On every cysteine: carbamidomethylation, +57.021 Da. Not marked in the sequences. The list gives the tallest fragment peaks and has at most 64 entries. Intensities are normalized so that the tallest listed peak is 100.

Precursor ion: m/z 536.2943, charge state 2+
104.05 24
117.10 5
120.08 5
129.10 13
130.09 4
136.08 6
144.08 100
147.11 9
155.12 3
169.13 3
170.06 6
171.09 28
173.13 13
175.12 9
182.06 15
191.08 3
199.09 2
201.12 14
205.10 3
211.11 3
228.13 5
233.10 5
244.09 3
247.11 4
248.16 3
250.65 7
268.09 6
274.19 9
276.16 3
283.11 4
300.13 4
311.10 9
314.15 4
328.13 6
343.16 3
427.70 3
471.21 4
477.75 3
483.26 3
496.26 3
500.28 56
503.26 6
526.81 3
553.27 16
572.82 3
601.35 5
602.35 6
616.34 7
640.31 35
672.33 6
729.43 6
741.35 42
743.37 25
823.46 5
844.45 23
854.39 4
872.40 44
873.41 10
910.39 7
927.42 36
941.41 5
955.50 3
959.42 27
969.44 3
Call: VQDLLEQAR, probability 0.90
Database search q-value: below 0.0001; Measured neutral mass: 1070.574 Da
Assigned peaks: 175.12 is y1, 503.26 is y4, 616.34 is y5, 729.43 is y6, 844.45 is y7, 228.13 is b2, 343.16 is b3, 477.75 is y8-H2O²⁺, 211.11 is b2-NH3
Probable second peptide in the scan: LSMTSGFSSR (2+, m/z 536.76): 201.12 is b2, 553.27 is y5, 640.31 is y6, 741.35 is y7, 959.42 is y9

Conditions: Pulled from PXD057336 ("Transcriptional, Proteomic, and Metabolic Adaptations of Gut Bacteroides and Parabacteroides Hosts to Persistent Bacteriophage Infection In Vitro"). Protease: trypsin. Instrument: Orbitrap Exploris 480, HCD.